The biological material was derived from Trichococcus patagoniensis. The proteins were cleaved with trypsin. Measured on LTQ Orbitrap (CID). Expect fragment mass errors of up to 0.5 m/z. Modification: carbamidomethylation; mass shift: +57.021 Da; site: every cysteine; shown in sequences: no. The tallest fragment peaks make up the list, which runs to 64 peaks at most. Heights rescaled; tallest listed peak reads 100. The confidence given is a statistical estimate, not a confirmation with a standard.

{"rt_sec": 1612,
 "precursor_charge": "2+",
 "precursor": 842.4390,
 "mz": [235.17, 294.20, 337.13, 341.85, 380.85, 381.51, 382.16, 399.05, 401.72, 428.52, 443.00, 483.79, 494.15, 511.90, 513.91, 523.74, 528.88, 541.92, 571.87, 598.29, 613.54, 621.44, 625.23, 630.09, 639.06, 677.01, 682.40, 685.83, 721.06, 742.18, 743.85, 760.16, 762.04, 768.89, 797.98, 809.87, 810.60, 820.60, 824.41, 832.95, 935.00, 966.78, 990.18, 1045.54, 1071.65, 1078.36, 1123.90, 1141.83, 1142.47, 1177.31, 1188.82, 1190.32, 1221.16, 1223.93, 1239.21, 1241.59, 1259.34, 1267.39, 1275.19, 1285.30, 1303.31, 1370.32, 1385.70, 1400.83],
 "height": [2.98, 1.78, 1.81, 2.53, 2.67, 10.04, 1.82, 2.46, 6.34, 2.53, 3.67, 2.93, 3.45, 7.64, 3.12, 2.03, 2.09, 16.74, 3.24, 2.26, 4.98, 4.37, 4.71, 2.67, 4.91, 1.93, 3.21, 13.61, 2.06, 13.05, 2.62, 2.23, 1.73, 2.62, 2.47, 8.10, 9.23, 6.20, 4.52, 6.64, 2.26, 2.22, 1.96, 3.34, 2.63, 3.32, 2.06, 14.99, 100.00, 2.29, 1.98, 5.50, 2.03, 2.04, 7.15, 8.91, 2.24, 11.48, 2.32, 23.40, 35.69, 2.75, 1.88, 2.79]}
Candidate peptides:
  SLIEVPM[+15.9949]SESTIPHK (firm)
Modified residues: oxidation on M7
Chemical formula: C73H122N18O25S
Calculated mass: 1682.8549 Da
Species: Trichococcus patagoniensis
Neutral mass: 1682.863 Da
Stretches of unproven order: S1-L2, M7-T11, P13-K15
Assigned peaks: 380.85 y3; 494.15 y4; 1142.47 y10; 1241.59 y11; 1370.32 y12; 685.83 y12 2+; 742.18 y13 2+; 443.00 b4; 541.92 b5; 639.06 b6; 1190.32 b11; 1303.31 b12; 1285.30 b12-H2O